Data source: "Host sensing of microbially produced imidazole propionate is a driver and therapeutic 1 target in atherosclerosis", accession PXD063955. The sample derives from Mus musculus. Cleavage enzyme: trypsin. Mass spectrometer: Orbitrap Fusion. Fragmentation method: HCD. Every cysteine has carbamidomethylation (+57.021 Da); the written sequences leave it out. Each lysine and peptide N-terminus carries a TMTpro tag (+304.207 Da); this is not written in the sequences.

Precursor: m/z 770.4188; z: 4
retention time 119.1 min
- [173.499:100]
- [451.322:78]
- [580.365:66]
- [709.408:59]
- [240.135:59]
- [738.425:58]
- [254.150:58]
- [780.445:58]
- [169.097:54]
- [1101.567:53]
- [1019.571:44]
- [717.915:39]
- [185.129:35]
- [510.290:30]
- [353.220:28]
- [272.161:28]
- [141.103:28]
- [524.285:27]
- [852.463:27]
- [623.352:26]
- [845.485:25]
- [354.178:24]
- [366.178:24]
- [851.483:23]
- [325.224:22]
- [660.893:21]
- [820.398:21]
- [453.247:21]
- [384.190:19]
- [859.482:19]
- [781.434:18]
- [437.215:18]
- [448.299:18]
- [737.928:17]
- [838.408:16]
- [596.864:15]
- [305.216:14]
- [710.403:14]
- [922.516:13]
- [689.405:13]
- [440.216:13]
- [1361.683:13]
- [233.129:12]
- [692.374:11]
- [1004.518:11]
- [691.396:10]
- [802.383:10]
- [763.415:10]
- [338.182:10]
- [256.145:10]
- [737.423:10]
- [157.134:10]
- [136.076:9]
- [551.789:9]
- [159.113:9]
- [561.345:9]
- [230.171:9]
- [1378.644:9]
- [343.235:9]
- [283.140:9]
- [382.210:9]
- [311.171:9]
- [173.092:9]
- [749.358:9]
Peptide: TGKPEAQGGPWPYPSSQTQQAVR - 90%
Modifications: only the fixed ones | Chemical formula: C124[13C]14H214N34[15N]4O41 | Calculated mass: 3077.6180 Da | Error: +9.1 ppm | Intensity explained: 19% | From protein: Disabled homolog 2 (Dab2, P98078) | Position in protein: 354-376
Peak labels:
Y immonium: 136.076
intact tag: 305.216
b3^2: 448.299
b5^2: 561.345
b6^2: 596.864
b7^2: 660.893
b8^2: 689.405
b9-17^2: 709.408
b9^2: 717.915
b11^2: 859.482
y9: 1004.518
y10: 1101.567
y12: 1361.683